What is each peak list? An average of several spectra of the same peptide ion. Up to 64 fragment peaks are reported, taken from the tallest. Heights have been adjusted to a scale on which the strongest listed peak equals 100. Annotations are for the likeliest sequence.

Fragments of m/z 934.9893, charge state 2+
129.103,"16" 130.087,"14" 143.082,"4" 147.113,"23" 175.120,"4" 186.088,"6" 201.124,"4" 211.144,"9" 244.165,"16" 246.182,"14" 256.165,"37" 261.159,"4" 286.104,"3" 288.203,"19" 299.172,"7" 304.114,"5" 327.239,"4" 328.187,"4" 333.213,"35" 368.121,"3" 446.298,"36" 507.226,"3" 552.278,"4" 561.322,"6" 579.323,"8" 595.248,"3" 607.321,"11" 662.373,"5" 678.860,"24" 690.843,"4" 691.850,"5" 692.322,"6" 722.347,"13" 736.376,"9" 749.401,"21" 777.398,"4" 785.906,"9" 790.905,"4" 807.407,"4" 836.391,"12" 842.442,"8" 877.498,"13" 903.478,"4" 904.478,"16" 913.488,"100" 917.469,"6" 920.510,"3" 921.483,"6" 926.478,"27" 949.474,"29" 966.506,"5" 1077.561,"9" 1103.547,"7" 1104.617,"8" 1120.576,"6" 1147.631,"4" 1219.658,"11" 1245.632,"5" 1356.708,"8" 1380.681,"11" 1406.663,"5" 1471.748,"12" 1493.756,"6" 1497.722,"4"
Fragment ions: {"y1-H2O": 129.103, "y1-NH3": 130.087, "b2": 143.082, "y1": 147.113, "internal IS": 201.124, "y2": 246.182, "b3": 256.165, "internal STD-H2O": 286.104, "internal STD": 304.114, "internal LVD": 328.187, "y3": 333.213, "internal DHD": 368.121, "y4": 446.298, "b10-NH3^2": 552.278, "y5": 561.322, "a6": 579.323, "b6": 607.321, "y6": 662.373, "y12-NH3^2": 691.850, "b7": 722.347, "y7": 749.401, "y14^2": 807.407, "b8": 836.391, "y8-NH3": 903.478, "y8": 920.510, "a9": 921.483, "p-NH3^2": 926.478, "b9": 949.474, "b10-NH3": 1103.547, "b10": 1120.576, "y10": 1147.631, "y11-NH3": 1245.632, "b13-NH3": 1406.663, "y13-NH3": 1497.722}
Candidates:
1. AALVDHDNIK(+43.01)STDISVK (confidence 0.95)
Cleavages seen: 13 of 16
Source protein: Osmotically-inducible protein Y (osmY, P0AFH8)
Position in protein: 65-81
Order not fixed by the main ion series: V4-H6

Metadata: Sampled organism(s): Escherichia coli. Spectra were acquired by HCD fragmentation.